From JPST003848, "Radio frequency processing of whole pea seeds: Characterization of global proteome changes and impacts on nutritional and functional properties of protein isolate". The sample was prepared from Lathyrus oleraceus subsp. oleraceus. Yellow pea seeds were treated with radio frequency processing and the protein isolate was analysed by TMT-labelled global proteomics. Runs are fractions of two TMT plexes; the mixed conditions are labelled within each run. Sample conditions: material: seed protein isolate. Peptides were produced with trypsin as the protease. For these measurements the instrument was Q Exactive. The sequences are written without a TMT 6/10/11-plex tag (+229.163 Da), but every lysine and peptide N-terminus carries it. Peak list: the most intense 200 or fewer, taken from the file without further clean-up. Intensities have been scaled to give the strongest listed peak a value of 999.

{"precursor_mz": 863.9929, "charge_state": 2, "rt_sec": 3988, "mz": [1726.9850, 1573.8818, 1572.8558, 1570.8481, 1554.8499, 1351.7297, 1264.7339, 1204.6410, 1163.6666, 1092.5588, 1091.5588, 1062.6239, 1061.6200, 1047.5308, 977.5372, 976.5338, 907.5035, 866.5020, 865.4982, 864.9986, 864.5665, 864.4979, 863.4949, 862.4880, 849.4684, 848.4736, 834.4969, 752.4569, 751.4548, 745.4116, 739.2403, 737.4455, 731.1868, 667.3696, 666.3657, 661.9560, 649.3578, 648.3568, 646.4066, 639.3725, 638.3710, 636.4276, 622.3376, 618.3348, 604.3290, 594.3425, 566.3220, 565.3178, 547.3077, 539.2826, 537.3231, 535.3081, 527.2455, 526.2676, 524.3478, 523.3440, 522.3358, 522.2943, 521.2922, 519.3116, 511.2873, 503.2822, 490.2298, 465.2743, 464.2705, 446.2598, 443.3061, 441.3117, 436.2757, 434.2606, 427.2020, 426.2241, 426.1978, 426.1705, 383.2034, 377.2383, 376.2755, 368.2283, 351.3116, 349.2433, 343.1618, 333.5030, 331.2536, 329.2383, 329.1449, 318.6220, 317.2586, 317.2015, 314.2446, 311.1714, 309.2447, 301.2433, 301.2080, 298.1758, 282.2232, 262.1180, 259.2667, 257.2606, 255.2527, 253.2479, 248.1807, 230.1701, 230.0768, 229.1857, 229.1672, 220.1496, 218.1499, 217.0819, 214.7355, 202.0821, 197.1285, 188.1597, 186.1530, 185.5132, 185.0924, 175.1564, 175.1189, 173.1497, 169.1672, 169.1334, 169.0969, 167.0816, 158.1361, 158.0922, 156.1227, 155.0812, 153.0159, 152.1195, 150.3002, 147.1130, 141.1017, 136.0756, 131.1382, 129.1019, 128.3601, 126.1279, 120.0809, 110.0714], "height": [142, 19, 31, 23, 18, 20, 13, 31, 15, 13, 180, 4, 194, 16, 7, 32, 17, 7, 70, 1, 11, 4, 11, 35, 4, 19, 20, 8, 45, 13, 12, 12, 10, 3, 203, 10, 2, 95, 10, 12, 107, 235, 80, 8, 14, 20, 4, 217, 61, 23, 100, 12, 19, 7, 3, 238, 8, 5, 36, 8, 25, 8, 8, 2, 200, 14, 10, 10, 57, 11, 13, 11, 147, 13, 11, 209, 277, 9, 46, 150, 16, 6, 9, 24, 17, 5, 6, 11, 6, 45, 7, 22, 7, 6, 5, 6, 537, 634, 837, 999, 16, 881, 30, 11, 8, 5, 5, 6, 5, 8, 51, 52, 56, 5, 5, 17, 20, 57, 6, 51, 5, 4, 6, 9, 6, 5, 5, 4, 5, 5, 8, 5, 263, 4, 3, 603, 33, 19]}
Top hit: FSTTPVNDIFK
Confidence: 99%
Modified residues: only the fixed ones; Chemical formula: C75[13C]8H129N15[15N]2O22; Monoisotopic mass: 1725.9707 Da; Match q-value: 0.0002; Measured neutral mass: 1725.971 Da; Order not shown by the fragments: P5-N7
Matched peaks:
  120.0809 imm. F
  126.1279 reporter
  131.1382 reporter
  230.1701 cleaved tag
  298.1758 int(TPV)
  311.1714 int(PVN)
  329.1449 int(VND)
  343.1618 int(NDI)
  349.2433 a1
  376.2755 y1
  377.2383 b1
  426.1978 int(PVND)
  427.2020 int(PVND) 13C
  436.2757 a2
  446.2598 b2-H2O
  464.2705 b2
  465.2743 b2 13C
  490.2298 int(NDIF)
  523.3440 y2
  524.3478 y2 13C
  537.3231 a3
  539.2826 int(PVNDI)
  547.3077 b3-H2O
  565.3178 b3
  566.3220 b3 13C
  636.4276 y3
  638.3710 a4
  639.3725 a4 13C
  648.3568 b4-H2O
  649.3578 b4-H2O 13C
  666.3657 b4
  667.3696 b4 13C
  745.4116 b5-H2O
  751.4548 y4
  752.4569 y4 13C
  848.4736 y5-NH3
  976.5338 b7
  977.5372 b7 13C
  1061.6200 y7
  1062.6239 y7 13C
  1091.5588 b8
  1092.5588 b8 13C
  1204.6410 b9
  1726.9850 precursor